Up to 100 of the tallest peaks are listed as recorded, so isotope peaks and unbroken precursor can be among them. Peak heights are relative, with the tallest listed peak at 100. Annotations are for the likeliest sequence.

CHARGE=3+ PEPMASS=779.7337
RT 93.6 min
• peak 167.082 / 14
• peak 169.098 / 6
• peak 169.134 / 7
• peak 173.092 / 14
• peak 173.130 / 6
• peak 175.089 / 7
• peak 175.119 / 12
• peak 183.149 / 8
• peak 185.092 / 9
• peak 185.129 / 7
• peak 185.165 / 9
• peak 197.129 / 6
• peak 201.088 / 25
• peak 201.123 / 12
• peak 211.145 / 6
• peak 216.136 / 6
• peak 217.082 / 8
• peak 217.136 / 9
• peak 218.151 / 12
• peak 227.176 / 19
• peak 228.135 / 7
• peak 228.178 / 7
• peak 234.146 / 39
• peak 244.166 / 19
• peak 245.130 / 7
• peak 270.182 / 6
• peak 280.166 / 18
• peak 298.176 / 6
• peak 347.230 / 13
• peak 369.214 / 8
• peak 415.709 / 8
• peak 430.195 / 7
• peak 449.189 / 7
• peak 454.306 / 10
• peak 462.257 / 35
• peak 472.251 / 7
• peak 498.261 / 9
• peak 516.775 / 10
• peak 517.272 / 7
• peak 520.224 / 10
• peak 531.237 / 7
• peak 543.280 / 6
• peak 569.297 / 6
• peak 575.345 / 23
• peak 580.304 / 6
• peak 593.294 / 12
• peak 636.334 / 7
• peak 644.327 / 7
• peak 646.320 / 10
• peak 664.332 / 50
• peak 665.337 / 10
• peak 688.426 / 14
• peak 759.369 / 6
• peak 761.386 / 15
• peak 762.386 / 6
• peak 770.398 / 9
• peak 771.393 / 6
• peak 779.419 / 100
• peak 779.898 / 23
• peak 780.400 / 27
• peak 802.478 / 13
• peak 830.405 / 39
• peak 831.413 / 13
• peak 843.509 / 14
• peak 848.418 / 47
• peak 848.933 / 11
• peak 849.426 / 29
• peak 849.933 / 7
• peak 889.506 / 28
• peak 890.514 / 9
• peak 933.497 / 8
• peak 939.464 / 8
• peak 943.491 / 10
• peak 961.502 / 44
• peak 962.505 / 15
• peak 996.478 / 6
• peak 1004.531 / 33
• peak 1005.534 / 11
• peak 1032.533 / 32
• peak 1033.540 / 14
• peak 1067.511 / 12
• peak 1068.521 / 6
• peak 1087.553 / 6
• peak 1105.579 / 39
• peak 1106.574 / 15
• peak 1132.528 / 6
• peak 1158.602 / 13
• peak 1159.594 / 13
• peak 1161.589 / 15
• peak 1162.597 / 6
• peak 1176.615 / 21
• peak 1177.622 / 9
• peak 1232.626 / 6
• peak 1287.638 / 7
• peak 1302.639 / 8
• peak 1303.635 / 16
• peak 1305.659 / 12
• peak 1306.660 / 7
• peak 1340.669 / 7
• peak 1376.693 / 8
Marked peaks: 167.082 -> int. PS-18, 169.098 -> int. AP, 173.092 -> b3(2+), 173.130 -> int. SI-28, 185.092 -> int. PS, 185.129 -> int. IA, 201.088 -> int. AE, 201.123 -> int. SI, 216.136 -> y2-18, 217.082 -> int. TD, 227.176 -> int. LI, 228.135 -> int. NL, 228.178 -> int. LI M+1, 234.146 -> y2, 280.166 -> int. PSI-18, 298.176 -> int. PSI, 347.230 -> y3, 369.214 -> int. APSI, 415.709 -> b8-18(2+), 430.195 -> int. DSNL, 462.257 -> y4, 472.251 -> b9-18(2+), 498.261 -> int. PSIAE, 516.775 -> b10(2+), 517.272 -> b10(2+) M+1, 569.297 -> int. PSIAEA, 575.345 -> y5, 580.304 -> y11-17(2+), 593.294 -> b5, 636.334 -> a6, 644.327 -> y12-18(2+), 646.320 -> b6-18, 664.332 -> b6, 665.337 -> b6 M+1, 688.426 -> y6, 759.369 -> b15-18(2+), 761.386 -> b7, 762.386 -> b7 M+1, 830.405 -> b8-18, 831.413 -> b8-18 M+1, 848.418 -> b8, 849.426 -> b8 M+1, 889.506 -> y8, 890.514 -> y8 M+1, 943.491 -> b9-18, 961.502 -> b9, 962.505 -> b9 M+1, 1004.531 -> y9, 1005.534 -> y9 M+1, 1032.533 -> b10, 1033.540 -> b10 M+1, 1105.579 -> y10, 1106.574 -> y10 M+1, 1158.602 -> y11-18, 1159.594 -> y11-17, 1161.589 -> b11, 1162.597 -> b11 M+1, 1176.615 -> y11, 1177.622 -> y11 M+1, 1232.626 -> b12, 1287.638 -> y12-18, 1305.659 -> y12, 1306.660 -> y12 M+1, 1376.693 -> y13
Rank 1: KTDTFAPSIAEATDSNLIDISK
Assignment confidence: 99%
Modifications: none
Formula: C101H165N25O38
Theoretical neutral mass: 2336.1747 Da
Mass error: +1.9 ppm
Backbone bonds with an ion: 16 of 21
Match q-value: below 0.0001

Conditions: The biological source of the sample is Bombyx mori. Recorded for this sample: material: whole animal; time: pupa, day 3 post-pupation; stage: pupa. The digestion used trypsin. Instrument = Orbitrap Exploris 480; fragmentation = HCD.